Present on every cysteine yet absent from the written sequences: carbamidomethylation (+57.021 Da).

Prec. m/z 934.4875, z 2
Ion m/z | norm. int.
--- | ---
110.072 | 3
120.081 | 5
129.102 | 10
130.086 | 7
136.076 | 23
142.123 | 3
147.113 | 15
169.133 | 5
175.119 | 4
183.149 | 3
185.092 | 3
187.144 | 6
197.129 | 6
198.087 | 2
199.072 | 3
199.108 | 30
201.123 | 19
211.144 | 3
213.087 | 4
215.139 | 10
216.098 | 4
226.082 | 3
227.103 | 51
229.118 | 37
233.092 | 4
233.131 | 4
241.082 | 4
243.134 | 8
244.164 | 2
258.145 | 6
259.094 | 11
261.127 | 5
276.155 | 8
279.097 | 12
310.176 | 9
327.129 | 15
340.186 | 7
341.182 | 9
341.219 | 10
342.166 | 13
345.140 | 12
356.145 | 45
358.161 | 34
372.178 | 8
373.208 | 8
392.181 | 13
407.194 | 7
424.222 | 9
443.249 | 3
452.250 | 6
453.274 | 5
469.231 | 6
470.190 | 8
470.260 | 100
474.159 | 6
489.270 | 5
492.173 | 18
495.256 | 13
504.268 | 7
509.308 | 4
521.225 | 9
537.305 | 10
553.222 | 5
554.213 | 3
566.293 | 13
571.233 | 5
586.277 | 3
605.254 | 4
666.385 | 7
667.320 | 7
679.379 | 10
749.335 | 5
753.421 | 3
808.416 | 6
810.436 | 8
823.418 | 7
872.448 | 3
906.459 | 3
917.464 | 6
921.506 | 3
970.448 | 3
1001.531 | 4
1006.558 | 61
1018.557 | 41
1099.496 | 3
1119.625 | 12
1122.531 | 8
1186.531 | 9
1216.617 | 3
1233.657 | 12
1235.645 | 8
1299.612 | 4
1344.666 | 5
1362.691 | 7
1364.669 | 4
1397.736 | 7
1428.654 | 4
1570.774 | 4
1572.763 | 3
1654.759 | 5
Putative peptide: VEELYDIPVGSPVPPEK
Probability correct: 99%
PTMs: none | Molecular formula: C86H134N18O28 | Precursor mass error: -0.6 ppm | Cleavages seen: 12 of 16 | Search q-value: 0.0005 | Neutral mass: 1866.960 Da | Order not shown by the fragments: V1-E2, Y5-D6, P8-V9, P12-V13
Peak annotations: 470.260: y4, 1006.558: y10, 229.118: b2, 358.161: b3, 136.076: Y immonium, 201.123: a2, 147.113: y1, 392.181: int LYD, 537.305: int PVGSPV, 129.102: y1-H2O, 521.225: int ELYD, 341.182: int PVGS, 373.208: y3, 810.436: y8, 372.178: int EEL, 276.155: y2, 666.385: y6, 1397.736: y13, 130.086: y1-NH3, 258.145: y2-H2O, 452.250: y4-H2O, 749.335: b6, 753.421: y7

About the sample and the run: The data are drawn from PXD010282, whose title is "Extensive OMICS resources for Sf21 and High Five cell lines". Organisms in this study: Spodoptera frugiperda and Trichoplusia ni. The sample: strain: Sf21; material: cells; extract: tryptic peptides, high pH reversed-phase prefractionated; method: MaxQuant Andromeda peak list, HCD FTMS. Proteins were cut into peptides with trypsin. These are deconvoluted peaks, so an ion of higher charge, the precursor included, can appear at its 1+ m/z.